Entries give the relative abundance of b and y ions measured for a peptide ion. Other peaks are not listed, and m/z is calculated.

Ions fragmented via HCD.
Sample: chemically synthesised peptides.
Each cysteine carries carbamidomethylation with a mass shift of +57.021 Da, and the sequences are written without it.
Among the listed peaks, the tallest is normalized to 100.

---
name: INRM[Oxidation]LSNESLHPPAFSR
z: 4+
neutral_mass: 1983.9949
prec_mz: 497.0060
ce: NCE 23
Mz: [266.139,322.681,337.685,366.197,406.214,418.879,423.219,462.756,485.584,506.272,531.271,570.793,577.309,586.630,624.644,627.815,644.355,656.327,671.331,674.362,731.387,811.421]
height: [3,6,52,23,10,3,6,6,6,32,10,32,10,26,100,74,13,16,35,39,6,6]
label: ["b4++","b5++","y6++","b6++","y7++","y11+++","b7++","y8++","y13+++","y9++","b4","y10++","y5","y15+++","y16+++","y11++","b5","b11++","y12++","y6","b6","y7"]

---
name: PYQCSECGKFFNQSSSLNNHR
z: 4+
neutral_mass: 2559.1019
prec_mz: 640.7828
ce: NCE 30
Mz: [175.119,261.123,312.178,327.178,370.694,389.182,414.210,426.221,540.264,549.213,578.776,629.255,652.311,653.348,702.789,725.845,740.380,759.811,765.287,767.336,818.403,821.690,827.412,898.418,914.444,1086.471]
height: [23,36,10,8,13,31,18,23,92,10,8,26,10,41,26,8,87,26,13,13,10,8,100,23,64,10]
label: ["y1","b2","y2","y5++","y6++","b3","y7++","y3","y4","b4","y10++","b10++","y11++","y5","b11++","y12++","y6","b12++","b6","y19+++","y14++","y20+++","y7","y15++","y8","y18++"]

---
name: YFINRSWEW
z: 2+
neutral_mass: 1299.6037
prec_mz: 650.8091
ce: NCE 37
Mz: [205.097,311.139,334.140,520.219,538.266,694.367,763.352,781.399,877.395,967.478,990.479,1096.521,1137.548]
height: [30,26,3,1,1,13,10,11,46,15,100,22,30]
label: ["y1","b2","y2","y3","b4","b5","y5","b6","y6","b7","y7","b8","y8"]

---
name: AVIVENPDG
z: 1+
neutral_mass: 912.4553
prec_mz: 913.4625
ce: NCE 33
Mz: [171.113,191.066,284.197,288.119,383.265,402.162,512.308,531.205,626.351,630.273,723.404]
height: [29,2,100,99,28,27,18,2,5,2,1]
label: ["b2","y2","b3","y3","b4","y4","b5","y5","b6","y6","b7"]

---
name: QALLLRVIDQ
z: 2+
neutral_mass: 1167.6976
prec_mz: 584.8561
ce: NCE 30
Mz: [147.076,200.103,262.103,313.187,511.821,630.357,743.441,856.525,907.609,969.609,1022.636]
height: [100,45,91,39,17,58,100,89,20,97,24]
label: ["y1","b2","y2","b3","b9++","y5","y6","y7","b8","y8","b9"]

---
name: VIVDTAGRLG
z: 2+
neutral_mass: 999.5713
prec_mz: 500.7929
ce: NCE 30
Mz: [213.160,312.228,394.717,402.246,427.255,473.283,574.331,689.358,788.426,901.510]
height: [50,4,1,10,2,11,28,48,100,5]
label: ["b2","b3","y8++","y4","b4","y5","y6","y7","y8","y9"]

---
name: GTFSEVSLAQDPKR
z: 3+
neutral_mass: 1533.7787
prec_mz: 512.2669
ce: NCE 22
Mz: [159.076,175.119,200.637,306.145,357.698,393.177,400.267,414.240,457.756,507.291,515.294,522.219,571.812,615.328,621.288,643.352,688.862,714.389,827.473,914.505,1013.574]
height: [17,1,2,2,5,4,7,6,36,49,2,3,39,100,1,4,84,7,2,5,1]
label: ["b2","y1","y3++","b3","y6++","b4","y3","y7++","y8++","y9++","y4","b5","y10++","y11++","b6","y5","y12++","y6","y7","y8","y9"]

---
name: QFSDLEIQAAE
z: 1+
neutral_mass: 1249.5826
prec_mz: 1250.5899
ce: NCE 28
Mz: [148.060,276.134,363.166,418.193,478.193,531.277,591.277,660.320,720.320,833.404]
height: [8,30,17,31,30,17,38,14,100,44]
label: ["y1","b2","b3","y4","b4","y5","b5","y6","b6","b7"]

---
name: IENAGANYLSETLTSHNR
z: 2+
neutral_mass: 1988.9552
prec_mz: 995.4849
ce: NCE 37
Mz: [175.119,243.134,289.162,357.177,426.221,485.235,513.253,556.273,614.300,670.315,727.385,828.432,833.379,957.475,1044.507,1157.591,1320.654,1434.697,1505.734,1562.756,1633.793]
height: [19,55,19,33,18,4,30,5,36,5,22,42,5,27,100,68,37,32,10,26,6]
label: ["y1","b2","y2","b3","y3","b5","y4","b6","y5","b7","y6","y7","b8","y8","y9","y10","y11","y12","y13","y14","y15"]

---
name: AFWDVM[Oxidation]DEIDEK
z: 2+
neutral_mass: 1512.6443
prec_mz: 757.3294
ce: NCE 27
Mz: [147.113,219.113,276.155,391.182,405.192,497.724,504.266,520.219,619.287,633.309,648.277,721.811,748.336,766.323,881.350,895.371,994.440,1010.392,1109.467,1123.476,1238.503,1295.546]
height: [12,43,28,37,11,8,16,24,8,14,100,10,31,3,1,55,48,3,94,2,2,48]
label: ["y1","b2","y2","y3","b3","y8++","y4","b4","b5","y5","y10++","y11++","y6","b6","b7","y7","y8","b8","y9","b9","b10","y10"]

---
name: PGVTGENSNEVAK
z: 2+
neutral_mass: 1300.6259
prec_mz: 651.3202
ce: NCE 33
Mz: [147.113,155.081,218.150,254.150,317.218,355.198,412.219,446.261,524.749,541.262,560.304,574.283,647.336,655.305,742.337,761.379,856.380,890.421,947.443,985.422,1048.491,1084.491,1147.559,1155.528,1204.580]
height: [26,100,31,50,11,14,3,5,4,11,5,1,11,5,2,18,5,10,44,15,64,6,10,3,26]
label: ["y1","b2","y2","b3","y3","b4","b5","y4","y10++","b6","y5","y11++","y6","b7","b8","y7","b9","y8","y9","b10","y10","b11","y11","b12","y12"]

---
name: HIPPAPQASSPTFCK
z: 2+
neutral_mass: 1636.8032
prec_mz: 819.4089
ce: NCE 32
Mz: [147.113,251.150,307.143,454.212,561.766,645.811,652.312,694.337,739.344,826.376,897.413,1122.525,1193.562,1290.615,1387.667]
height: [3,27,13,2,11,2,8,100,3,3,3,17,3,8,51]
label: ["y1","b2","y2","y3","y10++","y12++","y5","y13++","y6","y7","y8","y10","y11","y12","y13"]